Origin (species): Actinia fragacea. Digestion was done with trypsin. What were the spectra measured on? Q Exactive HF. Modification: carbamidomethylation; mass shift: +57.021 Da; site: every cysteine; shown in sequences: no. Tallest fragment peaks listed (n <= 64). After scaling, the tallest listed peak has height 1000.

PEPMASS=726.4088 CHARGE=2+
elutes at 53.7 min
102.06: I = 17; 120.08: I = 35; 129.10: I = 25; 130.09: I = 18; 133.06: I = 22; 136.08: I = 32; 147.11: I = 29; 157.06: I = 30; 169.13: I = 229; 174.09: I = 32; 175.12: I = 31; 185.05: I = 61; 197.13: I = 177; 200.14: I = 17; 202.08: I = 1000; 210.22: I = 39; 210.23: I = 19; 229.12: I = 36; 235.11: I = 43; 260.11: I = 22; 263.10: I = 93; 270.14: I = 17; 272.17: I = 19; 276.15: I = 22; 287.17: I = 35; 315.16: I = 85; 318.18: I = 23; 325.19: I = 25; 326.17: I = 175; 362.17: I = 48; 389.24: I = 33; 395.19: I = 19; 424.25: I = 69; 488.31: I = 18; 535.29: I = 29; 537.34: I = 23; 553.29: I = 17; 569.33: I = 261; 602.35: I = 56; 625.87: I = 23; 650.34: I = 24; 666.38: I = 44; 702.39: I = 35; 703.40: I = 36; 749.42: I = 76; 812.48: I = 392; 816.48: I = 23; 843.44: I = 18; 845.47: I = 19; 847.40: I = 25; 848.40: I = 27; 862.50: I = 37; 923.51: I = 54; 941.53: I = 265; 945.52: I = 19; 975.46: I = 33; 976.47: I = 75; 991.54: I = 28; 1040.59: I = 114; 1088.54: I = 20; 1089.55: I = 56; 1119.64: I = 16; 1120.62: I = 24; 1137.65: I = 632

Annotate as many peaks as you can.
mz,ion
147.11,y1
276.15,y2
389.24,y3
488.31,y4
602.35,y5
812.48,y7
941.53,y8
1040.59,y9
1137.65,y10
569.33,y10++
625.87,y11++
202.08,b2
315.16,b3
129.10,y1-H2O
130.09,y1-NH3
923.51,y8-H2O
1119.64,y10-H2O
1120.62,y10-NH3
185.05,b2-NH3
395.19,b4-NH3
174.09,a2
287.17,a3
169.13,internal-PV-CO
197.13,internal-PV
229.12,internal-VE
325.19,internal-NIP
326.17,internal-PVE
424.25,internal-NIPV
537.34,internal-PINVL
650.34,internal-PVEPIN
666.38,internal-PINVLE
102.06,immonium E

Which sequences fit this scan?
1. SNIPVEPINVLEK 99%

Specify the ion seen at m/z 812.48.
Assignment for m/z 812.48: y7, i.e. the last 7 residues (PINVLEK), charge 1+.

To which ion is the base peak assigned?
m/z: 202.08 | Ion: b2 | Description: the first 2 residues (SN), charge 1+

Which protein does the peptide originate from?
Collagen alpha-1(II) chain-like (LOC116307612, A0A6P8JA94, Actinia tenebrosa), residues 746 to 758.